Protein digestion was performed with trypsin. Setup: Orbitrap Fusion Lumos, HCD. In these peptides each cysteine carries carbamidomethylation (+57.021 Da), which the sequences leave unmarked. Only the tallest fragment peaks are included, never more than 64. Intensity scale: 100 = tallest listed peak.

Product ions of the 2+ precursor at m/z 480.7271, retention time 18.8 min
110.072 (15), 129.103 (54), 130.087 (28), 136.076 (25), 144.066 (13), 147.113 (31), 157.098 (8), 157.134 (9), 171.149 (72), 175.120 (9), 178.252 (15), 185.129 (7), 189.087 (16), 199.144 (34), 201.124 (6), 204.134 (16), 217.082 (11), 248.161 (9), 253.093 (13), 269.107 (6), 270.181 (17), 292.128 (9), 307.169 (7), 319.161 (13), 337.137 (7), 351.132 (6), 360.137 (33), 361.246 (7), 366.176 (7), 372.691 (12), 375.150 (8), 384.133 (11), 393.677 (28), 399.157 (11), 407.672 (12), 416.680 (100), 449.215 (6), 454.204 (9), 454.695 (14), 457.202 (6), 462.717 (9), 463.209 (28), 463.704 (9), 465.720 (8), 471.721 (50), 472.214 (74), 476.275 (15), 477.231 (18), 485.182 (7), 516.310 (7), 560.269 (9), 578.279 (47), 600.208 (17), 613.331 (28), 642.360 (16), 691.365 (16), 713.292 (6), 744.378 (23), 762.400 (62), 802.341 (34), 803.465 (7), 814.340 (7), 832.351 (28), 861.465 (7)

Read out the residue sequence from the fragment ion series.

For precursor m/z 480.7271 and charge 2+: neutral mass 959.440 Da.

y ions, from the C-terminus, starting at water plus a proton (19.018):
y1 147.113: +128.095 = K
y2 248.161: +101.048 = T
y3 361.246: +113.085 = L/I
y4 476.275: +115.029 = D
y5 613.331: +137.056 = H
y6 744.378: +131.047 = M
From the end of the y ladder to the whole peptide (MH+): 216.07 = a gap that could be D + T, or E + S

b ladder from the N-terminus, baseline proton = 1.007:
b2 217.082: +216.075 = a gap that could be D + T, or E + S
b4 485.182: +268.100 = a gap that could be H + M
b5 600.208: +115.026 = D
b6 713.292: +113.084 = L/I
b7 814.340: +101.048 = T
From the last b ion up to MH+ less water: 128.10 = K

What the steps support is [216.075 Da]MHDLTK; they leave the rest open. Mass does not tell L from I, so L stands for either.

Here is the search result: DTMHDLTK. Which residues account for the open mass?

216.075 = DT (calculated 216.075)
Total: 959.438 Da calculated, 959.440 Da from the precursor.

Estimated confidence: confident
Interpreted peaks: 472.214 precursor-17^2+, 129.103 y1-18, 471.721 precursor-18^2+, 147.113 y1, 130.087 y1-17, 613.331 y5, 744.378 y6, 600.208 b5, 189.087 a2, 476.275 y4, 110.072 imm H, 407.672 b7^2+, 372.691 y6^2+, 384.133 internal MHD, 217.082 b2, 248.161 y2, 814.340 b7, 366.176 internal HDL, 307.169 y5^2+, 361.246 y3, 485.182 b4, 713.292 b6